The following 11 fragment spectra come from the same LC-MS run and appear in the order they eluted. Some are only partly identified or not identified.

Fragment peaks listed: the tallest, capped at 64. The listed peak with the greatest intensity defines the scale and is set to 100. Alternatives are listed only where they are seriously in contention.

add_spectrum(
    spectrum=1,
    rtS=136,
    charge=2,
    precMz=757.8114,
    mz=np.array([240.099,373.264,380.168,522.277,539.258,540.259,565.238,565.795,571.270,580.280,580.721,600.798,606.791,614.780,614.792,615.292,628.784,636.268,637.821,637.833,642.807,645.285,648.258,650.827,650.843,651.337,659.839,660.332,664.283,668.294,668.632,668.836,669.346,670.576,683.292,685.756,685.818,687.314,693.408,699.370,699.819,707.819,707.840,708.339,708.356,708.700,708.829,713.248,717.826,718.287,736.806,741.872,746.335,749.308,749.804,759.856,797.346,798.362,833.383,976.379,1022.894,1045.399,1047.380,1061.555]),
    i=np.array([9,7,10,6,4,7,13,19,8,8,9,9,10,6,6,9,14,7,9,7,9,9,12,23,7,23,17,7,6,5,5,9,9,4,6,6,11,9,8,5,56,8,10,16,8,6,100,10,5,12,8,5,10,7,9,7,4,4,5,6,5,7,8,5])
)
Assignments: 539.258 = y4, 571.270 = y9-H2O 2+, 580.280 = y9 2+, 614.792 = y10-H3PO4 2+, 615.292 = y10-H3PO4 2+ iso1, 668.294 = y5, 699.370 = y6-H3PO4, 708.829 = precursor-H3PO4 2+, 718.287 = b6, 749.308 = precursor-NH3 2+, 749.804 = precursor-NH3 2+ iso1, 797.346 = y6, 976.379 = b8, 1045.399 = b9-H3PO4
Best match: TSS[Phospho]PHKEES[Phospho]PKK (95%)
Calculated monoisotopic mass: 1513.6215 Da | Backbone bonds with an ion: 4 of 11 | Observed mass: 1513.608 Da

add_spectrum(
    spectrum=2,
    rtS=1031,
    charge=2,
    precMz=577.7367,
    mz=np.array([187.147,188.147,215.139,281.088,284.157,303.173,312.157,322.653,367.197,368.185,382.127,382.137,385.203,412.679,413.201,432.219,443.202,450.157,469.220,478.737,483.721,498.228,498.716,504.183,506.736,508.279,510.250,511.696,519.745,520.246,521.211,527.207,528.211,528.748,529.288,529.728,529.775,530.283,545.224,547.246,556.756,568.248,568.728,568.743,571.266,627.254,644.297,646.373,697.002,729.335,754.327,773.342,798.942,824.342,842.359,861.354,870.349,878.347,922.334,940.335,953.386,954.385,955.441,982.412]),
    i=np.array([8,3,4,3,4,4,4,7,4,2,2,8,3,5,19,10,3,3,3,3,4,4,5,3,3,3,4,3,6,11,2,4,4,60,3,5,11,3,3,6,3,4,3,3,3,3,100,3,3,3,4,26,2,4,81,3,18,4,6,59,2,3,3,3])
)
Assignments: 187.147 = a2, 215.139 = b2, 281.088 = internal-IS[Phospho], 284.157 = b3-H3PO4, 303.173 = y2, 322.653 = y5 2+, 382.137 = b3, 413.201 = b4-H3PO4, 432.219 = y3, 510.250 = b5-H3PO4, 528.748 = precursor-H3PO4 2+, 547.246 = y4, 568.728 = precursor-H2O 2+, 644.297 = y5, 754.327 = b7-H3PO4, 773.342 = y6, 842.359 = y7-H3PO4, 922.334 = y7-H2O, 940.335 = y7, 955.441 = y8-H3PO4
Best match: TIS[Phospho]EPDEQR (99%)
Calculated monoisotopic mass: 1153.4652 Da | Backbone bonds with an ion: 6 of 8 | Observed mass: 1153.459 Da

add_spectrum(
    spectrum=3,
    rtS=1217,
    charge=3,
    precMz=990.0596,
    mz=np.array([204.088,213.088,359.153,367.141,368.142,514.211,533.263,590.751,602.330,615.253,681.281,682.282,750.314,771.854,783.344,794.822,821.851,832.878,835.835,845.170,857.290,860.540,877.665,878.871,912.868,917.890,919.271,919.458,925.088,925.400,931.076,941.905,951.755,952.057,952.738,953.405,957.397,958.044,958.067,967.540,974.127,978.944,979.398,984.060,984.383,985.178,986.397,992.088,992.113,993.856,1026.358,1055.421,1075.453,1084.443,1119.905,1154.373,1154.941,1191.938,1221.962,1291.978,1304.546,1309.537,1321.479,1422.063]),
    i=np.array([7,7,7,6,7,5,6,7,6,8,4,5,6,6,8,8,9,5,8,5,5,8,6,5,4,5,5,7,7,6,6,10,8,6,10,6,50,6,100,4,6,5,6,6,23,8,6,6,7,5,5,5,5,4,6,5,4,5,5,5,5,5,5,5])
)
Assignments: 590.751 = b9 2+, 602.330 = y8, 912.868 = b15-H3PO4 2+, 957.397 = precursor-H3PO4 3+, 984.060 = precursor-H2O 3+, 984.383 = precursor-NH3 3+, 1026.358 = b16 2+, 1191.938 = y22 2+, 1309.537 = b10
Best match: LVEDERS[Phospho]DREETES[Phospho]SEGEEAAAGGGAK (20%); else LVEDERS[Phospho]DREETESS[Phospho]EGEEAAAGGGAK (15%); else LVEDERS[Phospho]DREET[Phospho]ESSEGEEAAAGGGAK (15%); else LVEDERSDREETES[Phospho]S[Phospho]EGEEAAAGGGAK (5%)
These differ only in where the modification sits.
Observed mass: 2967.157 Da

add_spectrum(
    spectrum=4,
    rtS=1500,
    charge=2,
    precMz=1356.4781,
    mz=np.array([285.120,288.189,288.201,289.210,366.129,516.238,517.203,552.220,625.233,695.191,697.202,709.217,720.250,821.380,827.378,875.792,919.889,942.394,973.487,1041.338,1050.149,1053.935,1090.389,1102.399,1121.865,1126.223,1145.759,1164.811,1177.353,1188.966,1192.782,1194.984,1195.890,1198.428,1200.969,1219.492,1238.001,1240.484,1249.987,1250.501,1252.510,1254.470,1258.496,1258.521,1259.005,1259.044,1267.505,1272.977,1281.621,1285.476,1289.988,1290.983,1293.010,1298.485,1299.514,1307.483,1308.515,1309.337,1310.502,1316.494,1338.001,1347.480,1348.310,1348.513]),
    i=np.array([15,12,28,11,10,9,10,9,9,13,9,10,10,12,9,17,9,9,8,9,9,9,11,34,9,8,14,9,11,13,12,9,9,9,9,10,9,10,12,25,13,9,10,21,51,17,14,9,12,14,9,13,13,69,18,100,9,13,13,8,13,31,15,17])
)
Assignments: 288.201 = y2, 552.220 = y4-H2O, 827.378 = y6, 942.394 = y7, 973.487 = y8-H3PO4, 1240.484 = y10-NH3, 1307.483 = precursor-H3PO4 2+, 1347.480 = precursor-H2O 2+
Best match: GPTSS[Phospho]PC[Carbamidomethyl]EEEGDEGEEDRTS[Phospho]DLR (30%); else GPTS[Phospho]SPC[Carbamidomethyl]EEEGDEGEEDRTS[Phospho]DLR (15%); else GPT[Phospho]SSPC[Carbamidomethyl]EEEGDEGEEDRTS[Phospho]DLR (5%)
These differ only in where the modification sits.
Observed mass: 2710.942 Da

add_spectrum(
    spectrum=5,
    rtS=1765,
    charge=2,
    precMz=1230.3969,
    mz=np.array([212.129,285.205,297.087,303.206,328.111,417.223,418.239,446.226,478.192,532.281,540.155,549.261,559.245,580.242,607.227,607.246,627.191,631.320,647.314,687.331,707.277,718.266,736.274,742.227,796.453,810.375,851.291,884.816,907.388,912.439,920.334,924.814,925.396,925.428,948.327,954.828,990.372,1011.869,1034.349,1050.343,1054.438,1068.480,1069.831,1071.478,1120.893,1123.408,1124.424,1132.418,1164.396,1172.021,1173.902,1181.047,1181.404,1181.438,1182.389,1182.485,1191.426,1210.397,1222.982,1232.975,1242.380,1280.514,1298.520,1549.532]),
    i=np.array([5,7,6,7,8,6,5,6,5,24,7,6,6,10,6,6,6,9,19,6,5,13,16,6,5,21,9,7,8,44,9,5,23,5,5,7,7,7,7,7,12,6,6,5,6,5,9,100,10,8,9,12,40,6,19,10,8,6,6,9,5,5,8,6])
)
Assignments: 285.205 = y2-H2O, 418.239 = y3, 532.281 = y4, 647.314 = y5, 707.277 = y11 2+, 810.375 = y6, 884.816 = y14-H2O 2+, 907.388 = y7-H2O, 925.396 = y7, 1054.438 = y8, 1181.404 = precursor-H3PO4 2+, 1280.514 = y10-H2O, 1298.520 = y10
Best match: [Gln->pyro-Glu]-QIDS[Phospho]S[Phospho]EEDDDEEDYDNDKR (90%)
Calculated monoisotopic mass: 2458.7847 Da | Backbone bonds with an ion: 8 of 18 | Observed mass: 2458.779 Da

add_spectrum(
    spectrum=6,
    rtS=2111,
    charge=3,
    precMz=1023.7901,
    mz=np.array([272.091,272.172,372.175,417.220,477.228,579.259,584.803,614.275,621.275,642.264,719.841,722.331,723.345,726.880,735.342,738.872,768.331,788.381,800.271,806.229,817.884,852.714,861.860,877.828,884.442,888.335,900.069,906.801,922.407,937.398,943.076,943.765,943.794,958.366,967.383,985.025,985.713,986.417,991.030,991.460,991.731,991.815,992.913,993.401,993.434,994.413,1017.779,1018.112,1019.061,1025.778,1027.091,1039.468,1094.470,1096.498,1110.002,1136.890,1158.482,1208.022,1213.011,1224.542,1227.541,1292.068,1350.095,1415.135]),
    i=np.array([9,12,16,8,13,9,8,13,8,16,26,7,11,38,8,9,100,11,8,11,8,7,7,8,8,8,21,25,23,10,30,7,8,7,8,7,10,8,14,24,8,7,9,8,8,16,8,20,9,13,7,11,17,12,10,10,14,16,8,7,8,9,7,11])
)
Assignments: 372.175 = b3, 579.259 = y5, 614.275 = y11 2+, 900.069 = y24 3+, 943.076 = y25 3+, 992.913 = y17 2+, 993.434 = y9, 1017.779 = precursor-H2O 3+, 1018.112 = precursor-NH3 3+, 1158.482 = y20 2+, 1208.022 = y21 2+, 1227.541 = y11, 1292.068 = y23-H2O 2+
Best match: IEEPSVVETTHQDS[Phospho]PLPHPESTTSDEK (85%)
Calculated monoisotopic mass: 3068.3500 Da | Backbone bonds with an ion: 8 of 26 | Observed mass: 3068.348 Da

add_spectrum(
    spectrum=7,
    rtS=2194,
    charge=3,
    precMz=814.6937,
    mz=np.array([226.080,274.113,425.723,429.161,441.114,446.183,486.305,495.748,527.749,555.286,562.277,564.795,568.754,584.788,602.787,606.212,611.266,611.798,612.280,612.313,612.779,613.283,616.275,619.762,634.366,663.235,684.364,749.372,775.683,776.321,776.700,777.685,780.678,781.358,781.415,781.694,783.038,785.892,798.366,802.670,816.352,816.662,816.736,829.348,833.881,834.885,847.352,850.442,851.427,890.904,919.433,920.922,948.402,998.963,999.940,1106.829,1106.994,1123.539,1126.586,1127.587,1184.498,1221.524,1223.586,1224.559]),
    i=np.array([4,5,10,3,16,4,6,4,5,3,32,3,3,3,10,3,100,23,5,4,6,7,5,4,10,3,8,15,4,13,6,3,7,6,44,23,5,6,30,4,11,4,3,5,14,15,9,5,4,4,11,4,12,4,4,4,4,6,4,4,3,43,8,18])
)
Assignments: 429.161 = b4-NH3, 446.183 = b4, 602.787 = y10 2+, 606.212 = b5, 663.235 = b6, 749.372 = y13-H3PO4 2+, 776.321 = b7, 798.366 = y13 2+, 829.348 = b8-H2O, 833.881 = y14 2+, 847.352 = b8, 998.963 = y17 2+, 1106.994 = y19 2+
Best match: TQESC[Carbamidomethyl]GIAPLT[Phospho]PSQS[Phospho]PKPEVR (80%); else TQESC[Carbamidomethyl]GIAPLT[Phospho]PS[Phospho]QSPKPEVR (10%)
These differ only in where the modification sits.
Observed mass: 2441.059 Da

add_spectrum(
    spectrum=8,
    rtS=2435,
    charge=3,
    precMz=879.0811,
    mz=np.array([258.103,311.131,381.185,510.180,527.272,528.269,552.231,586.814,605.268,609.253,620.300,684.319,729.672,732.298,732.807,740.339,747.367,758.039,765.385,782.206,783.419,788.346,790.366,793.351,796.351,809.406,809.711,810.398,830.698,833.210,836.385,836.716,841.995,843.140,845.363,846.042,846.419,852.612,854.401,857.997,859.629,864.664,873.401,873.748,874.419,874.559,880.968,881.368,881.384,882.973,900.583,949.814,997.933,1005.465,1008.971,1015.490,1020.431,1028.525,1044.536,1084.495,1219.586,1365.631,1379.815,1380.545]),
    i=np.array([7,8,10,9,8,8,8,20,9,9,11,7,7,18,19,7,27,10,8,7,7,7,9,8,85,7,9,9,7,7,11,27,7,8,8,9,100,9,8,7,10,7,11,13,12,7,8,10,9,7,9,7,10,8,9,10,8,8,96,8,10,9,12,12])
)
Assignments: 381.185 = b3, 586.814 = y11 2+, 609.253 = b10-H2O 2+, 620.300 = y6, 732.298 = b12 2+, 747.367 = b13-H3PO4 2+, 765.385 = y14 2+, 796.351 = b13 2+, 846.419 = precursor-H3PO4 3+, 873.401 = precursor-NH3 3+, 1044.536 = y10, 1365.631 = b12-H3PO4
Best match: KHDS[Phospho]IKDDSEDLKPVIDGMDGIK (30%); else KHDSIKDDS[Phospho]EDLKPVIDGMDGIK (30%)
These differ only in where the modification sits.
Observed mass: 2634.221 Da

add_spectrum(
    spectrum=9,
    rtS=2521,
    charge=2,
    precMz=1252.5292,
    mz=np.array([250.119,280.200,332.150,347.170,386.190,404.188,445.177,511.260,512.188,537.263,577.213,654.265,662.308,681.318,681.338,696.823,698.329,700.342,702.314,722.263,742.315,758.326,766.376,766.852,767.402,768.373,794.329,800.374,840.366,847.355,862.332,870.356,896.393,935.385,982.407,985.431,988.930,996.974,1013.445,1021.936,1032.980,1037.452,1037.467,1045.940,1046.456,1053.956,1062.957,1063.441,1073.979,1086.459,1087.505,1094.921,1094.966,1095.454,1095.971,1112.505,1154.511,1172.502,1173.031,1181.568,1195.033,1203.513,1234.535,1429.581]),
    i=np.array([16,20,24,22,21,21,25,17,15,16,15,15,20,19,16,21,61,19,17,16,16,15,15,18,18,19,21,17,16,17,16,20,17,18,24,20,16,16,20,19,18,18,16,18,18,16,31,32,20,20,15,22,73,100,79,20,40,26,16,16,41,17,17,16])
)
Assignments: 404.188 = y3, 698.329 = b7, 768.373 = y6, 1062.957 = y19-CH4SO 2+, 1086.459 = y19-NH3 2+, 1094.966 = y19 2+
Best match: LSDPPTSPSSPS[Phospho]QM[Oxidation]MPHVQTHF (20%); else LSDPPTSPSS[Phospho]PSQM[Oxidation]MPHVQTHF (15%); else LSDPPTSPSS[Phospho]PSQMM[Oxidation]PHVQTHF (10%); else LSDPPTSPS[Phospho]SPSQM[Oxidation]MPHVQTHF (10%)
These differ only in where the modification sits.
Observed mass: 2503.044 Da

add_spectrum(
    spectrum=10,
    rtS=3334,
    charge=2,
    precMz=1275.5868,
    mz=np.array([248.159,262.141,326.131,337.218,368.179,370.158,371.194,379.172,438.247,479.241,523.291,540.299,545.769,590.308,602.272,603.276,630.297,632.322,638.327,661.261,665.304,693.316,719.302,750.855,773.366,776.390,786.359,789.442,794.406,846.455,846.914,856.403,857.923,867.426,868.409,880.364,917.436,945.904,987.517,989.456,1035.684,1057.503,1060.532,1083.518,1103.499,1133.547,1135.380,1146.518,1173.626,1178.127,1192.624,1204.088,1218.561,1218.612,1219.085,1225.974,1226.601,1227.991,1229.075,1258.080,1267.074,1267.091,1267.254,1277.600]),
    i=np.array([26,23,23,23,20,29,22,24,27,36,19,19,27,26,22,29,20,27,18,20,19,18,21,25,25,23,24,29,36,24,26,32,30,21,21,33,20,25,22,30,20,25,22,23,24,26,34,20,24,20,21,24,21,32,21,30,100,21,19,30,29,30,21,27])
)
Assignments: 479.241 = y5, 693.316 = b13 2+, 776.390 = b7, 794.406 = y8, 989.456 = b10-H3PO4, 1226.601 = precursor-H3PO4 2+, 1267.074 = precursor-NH3 2+
Best match: C[Carbamidomethyl]PARPPPSGS[Phospho]QGLLEEMLAASSSK (35%); else C[Carbamidomethyl]PARPPPS[Phospho]GSQGLLEEMLAASSSK (25%)
These differ only in where the modification sits.
Observed mass: 2549.159 Da

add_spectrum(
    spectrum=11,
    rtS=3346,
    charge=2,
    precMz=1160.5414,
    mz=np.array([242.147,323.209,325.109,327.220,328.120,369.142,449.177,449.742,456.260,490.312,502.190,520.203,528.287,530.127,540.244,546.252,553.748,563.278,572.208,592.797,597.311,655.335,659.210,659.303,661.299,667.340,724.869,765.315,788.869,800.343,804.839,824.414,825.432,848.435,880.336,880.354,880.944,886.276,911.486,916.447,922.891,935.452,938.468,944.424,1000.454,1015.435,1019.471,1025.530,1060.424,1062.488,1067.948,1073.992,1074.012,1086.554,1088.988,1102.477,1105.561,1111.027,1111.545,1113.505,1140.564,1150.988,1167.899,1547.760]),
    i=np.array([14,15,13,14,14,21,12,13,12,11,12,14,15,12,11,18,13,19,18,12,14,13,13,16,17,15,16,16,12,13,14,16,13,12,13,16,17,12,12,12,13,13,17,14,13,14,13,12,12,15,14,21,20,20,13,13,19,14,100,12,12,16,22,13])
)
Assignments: 546.252 = y5-NH3, 563.278 = y5, 667.340 = b6-H3PO4, 765.315 = b6, 880.336 = b7, 938.468 = y8, 1111.545 = precursor-H3PO4 2+
Best match: KKS[Phospho]EPDDELLFDFLNSSQK (60%)
Observed mass: 2319.068 Da

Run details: Biological source: Homo sapiens. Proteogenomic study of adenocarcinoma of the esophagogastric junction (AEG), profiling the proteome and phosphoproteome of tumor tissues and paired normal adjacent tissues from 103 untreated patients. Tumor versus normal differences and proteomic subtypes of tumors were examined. Digest: trypsin. MS/MS acquired on autoflex.